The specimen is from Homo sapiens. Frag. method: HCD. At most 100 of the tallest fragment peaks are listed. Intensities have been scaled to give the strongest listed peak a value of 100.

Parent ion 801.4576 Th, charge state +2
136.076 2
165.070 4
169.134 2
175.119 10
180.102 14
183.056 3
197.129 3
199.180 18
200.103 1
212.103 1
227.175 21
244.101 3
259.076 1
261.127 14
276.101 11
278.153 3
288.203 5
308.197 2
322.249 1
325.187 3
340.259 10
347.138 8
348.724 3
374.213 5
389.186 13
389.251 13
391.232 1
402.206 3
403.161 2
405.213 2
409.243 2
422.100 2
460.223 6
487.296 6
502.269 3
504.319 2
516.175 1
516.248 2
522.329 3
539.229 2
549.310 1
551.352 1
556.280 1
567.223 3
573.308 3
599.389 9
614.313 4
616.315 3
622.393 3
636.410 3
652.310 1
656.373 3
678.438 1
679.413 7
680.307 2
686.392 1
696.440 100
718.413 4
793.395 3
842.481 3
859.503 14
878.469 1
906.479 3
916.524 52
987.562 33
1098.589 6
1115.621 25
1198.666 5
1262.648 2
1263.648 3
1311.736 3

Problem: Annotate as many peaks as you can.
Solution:
175.119  y1
288.203  y2
389.251  y3
599.389  y5
696.440  y6
859.503  y7
916.524  y8
987.562  y9
1115.621  y10
1262.648  y11
227.175  b2
340.259  b3
487.296  b4
686.392  b6
906.479  b8
679.413  y6-NH3
842.481  y7-NH3
1098.589  y10-NH3
549.310  y10-H2O++
1198.666  y11-CH4SO
1311.736  y12-CH4SO
322.249  b3-H2O
551.352  b5-CH4SO
622.393  b6-CH4SO
199.180  a2
200.103  int. QA
261.127  int. LM[Oxidation]
276.101  int. M[Oxidation]Q
308.197  int. PPI
347.138  int. M[Oxidation]QA
374.213  int. ILM[Oxidation]
389.186  int. LM[Oxidation]Q
409.243  int. PPIT
460.223  int. LM[Oxidation]QA
502.269  int. ILM[Oxidation]Q
522.329  int. PPITI
136.076  immonium Y
1263.648  y11 13C

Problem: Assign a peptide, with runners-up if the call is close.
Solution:
- LILM[Oxidation]QAGYPPITIR, probability 0.99

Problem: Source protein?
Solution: Protein adenylyltransferase FICD (FICD, Q9BVA6), residues 379 to 392.

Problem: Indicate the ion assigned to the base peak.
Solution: The annotation at m/z 696.440 is y6, which stands for the last 6 residues (PPITIR), charge 1+.

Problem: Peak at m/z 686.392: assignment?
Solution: m/z: 686.392 | Ion: b6 | Description: the first 6 residues (LILMQA), charge 1+